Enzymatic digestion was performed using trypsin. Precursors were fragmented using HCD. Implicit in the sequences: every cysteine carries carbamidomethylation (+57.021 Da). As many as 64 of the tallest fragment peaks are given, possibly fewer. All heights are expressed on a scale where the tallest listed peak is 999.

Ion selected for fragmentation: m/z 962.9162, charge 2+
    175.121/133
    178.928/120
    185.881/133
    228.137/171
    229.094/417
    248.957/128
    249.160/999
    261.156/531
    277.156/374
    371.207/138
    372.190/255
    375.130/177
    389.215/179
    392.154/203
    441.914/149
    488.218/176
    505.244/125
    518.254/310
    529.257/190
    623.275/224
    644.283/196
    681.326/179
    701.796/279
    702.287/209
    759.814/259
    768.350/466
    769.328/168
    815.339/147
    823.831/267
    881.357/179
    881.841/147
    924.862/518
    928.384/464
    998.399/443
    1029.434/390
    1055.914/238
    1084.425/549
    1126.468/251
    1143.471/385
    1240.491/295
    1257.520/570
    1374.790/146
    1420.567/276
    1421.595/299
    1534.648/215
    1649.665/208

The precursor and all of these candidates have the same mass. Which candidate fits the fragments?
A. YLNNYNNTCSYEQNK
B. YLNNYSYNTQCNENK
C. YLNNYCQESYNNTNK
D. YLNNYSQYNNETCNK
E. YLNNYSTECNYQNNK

Best fit: A

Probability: 99%
Explained peaks: a2 249.160; y10 1257.520; y2 261.156; y6 768.350; y7 928.384; int NN 229.094; y8 1029.434; y9 1143.471; b2 277.156; y4 518.254; y10-NH3 1240.491; y11-H2O++ 701.796; y11 1420.567; y3-NH3 372.190; y9-NH3 1126.468; y12 1534.648; y11-NH3++ 702.287; y5 681.326; y3 389.215; b4-NH3 488.218; int LN 228.137; y3-H2O 371.207; b4 505.244